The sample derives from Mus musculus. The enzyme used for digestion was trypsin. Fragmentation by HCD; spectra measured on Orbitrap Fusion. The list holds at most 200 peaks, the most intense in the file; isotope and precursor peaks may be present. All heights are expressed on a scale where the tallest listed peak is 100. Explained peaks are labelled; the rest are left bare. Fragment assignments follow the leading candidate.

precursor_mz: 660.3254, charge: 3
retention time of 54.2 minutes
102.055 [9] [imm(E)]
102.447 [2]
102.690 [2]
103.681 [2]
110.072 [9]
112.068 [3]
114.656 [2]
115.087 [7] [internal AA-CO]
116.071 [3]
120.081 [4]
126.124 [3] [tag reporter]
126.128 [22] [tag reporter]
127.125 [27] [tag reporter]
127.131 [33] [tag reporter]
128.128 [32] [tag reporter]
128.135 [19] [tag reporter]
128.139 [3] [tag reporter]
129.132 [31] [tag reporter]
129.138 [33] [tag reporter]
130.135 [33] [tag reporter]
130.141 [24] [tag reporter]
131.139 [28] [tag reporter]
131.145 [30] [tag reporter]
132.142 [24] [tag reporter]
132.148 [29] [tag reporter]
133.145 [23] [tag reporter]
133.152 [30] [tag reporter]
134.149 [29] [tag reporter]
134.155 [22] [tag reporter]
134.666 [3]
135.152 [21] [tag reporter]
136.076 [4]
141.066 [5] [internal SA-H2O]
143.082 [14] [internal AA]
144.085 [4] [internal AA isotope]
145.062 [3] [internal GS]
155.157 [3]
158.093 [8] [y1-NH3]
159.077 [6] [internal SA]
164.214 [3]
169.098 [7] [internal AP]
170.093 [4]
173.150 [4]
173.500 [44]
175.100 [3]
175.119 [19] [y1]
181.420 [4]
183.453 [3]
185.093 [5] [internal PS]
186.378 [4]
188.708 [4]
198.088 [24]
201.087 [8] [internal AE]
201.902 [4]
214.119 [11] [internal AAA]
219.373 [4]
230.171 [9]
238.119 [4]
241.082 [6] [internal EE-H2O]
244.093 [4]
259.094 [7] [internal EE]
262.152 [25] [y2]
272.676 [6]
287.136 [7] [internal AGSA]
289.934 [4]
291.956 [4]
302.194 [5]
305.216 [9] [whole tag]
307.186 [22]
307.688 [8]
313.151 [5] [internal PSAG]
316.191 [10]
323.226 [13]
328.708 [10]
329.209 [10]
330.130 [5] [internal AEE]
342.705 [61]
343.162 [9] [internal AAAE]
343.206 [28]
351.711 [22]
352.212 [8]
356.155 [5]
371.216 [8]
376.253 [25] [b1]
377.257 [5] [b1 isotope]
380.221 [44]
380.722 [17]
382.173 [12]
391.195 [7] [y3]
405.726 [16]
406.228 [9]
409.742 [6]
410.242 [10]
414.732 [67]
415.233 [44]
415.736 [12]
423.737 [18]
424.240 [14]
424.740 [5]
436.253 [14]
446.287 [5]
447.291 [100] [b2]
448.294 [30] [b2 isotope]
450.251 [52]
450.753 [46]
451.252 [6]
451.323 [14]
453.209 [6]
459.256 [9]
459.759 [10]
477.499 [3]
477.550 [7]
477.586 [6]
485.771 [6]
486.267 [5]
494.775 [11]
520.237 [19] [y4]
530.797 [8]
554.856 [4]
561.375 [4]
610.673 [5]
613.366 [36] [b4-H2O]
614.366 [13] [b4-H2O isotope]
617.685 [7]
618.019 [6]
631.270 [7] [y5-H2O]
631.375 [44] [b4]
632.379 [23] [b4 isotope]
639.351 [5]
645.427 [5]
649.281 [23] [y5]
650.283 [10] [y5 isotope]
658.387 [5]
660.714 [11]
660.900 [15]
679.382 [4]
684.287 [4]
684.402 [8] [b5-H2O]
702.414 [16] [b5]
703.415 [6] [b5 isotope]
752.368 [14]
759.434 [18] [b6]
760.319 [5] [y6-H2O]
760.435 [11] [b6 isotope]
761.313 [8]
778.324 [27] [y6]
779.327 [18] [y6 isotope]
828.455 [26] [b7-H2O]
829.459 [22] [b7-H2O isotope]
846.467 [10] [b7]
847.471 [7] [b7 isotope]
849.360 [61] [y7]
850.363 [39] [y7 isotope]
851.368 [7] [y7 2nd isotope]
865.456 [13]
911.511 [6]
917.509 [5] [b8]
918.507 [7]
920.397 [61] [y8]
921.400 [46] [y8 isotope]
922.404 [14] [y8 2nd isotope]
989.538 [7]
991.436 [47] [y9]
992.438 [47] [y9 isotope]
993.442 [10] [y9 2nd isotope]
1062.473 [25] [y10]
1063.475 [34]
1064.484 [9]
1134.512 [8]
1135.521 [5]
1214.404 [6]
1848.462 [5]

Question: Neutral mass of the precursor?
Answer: Computed: 1977.954 Da. Method: (m/z − 1.00728) × 3.

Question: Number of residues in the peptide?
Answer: 18 amino acid residues.

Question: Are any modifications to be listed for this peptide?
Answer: Yes, list a TMTpro tag on the N-terminus.

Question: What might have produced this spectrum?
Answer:
1) [+304.2071]-AAPSAGSAAAAAEEEESR (99%)

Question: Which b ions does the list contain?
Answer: b1, b2, b4, b5, b6, b7 and b8.